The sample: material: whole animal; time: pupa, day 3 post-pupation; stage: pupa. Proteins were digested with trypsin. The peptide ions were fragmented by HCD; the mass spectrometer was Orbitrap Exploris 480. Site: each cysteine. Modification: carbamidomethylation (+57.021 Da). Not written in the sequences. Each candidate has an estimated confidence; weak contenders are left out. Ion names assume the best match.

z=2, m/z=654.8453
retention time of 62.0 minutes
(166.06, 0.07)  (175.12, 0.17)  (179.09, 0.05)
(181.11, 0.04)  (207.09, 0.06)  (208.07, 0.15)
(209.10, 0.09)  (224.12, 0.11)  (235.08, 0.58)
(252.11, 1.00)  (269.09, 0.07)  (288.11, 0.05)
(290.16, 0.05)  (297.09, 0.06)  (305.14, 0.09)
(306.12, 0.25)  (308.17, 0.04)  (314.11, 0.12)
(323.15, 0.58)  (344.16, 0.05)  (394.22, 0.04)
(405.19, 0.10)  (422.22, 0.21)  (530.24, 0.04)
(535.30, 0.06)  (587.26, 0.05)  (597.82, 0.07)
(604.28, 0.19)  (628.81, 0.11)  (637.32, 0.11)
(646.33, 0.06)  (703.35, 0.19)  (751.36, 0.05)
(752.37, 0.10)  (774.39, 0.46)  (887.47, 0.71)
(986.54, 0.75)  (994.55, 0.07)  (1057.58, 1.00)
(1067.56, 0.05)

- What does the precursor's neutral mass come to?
  1307.676 Da; that is (m/z − 1.00728) times 2.

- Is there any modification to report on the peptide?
  None to report.

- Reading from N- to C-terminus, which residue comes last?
  Arginine (R)

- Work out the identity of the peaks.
  175.12 y1, 181.11 internal HA-CO, 209.10 internal HA, 224.12 a2, 235.08 b2-NH3, 252.11 b2, 305.14 b3-H2O, 306.12 b3-NH3, 308.17 internal HAV, 323.15 b3, 344.16 y3-NH3, 394.22 a4, 405.19 b4-NH3, 422.22 b4, 535.30 b5, 587.26 y5-NH3, 597.82 y11^2+, 604.28 y5, 646.33 parent-NH3^2+, 703.35 y6, 774.39 y7, 887.47 y8, 986.54 y9, 1057.58 y10

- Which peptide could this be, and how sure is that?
  - NHAVLAVGWGER (prob. 0.99)

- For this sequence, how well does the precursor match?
  Error +2.0 ppm vs. calculated m/z 654.8440.

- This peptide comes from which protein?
  Peptidase C1A papain C-terminal domain-containing protein (A0A8R1WHM5), residues 718 to 729 (shared; other genes: 2).

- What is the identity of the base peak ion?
  The peak at m/z 1057.58 comes from y10, that is, the last 10 residues (AVLAVGWGER), charge 1+.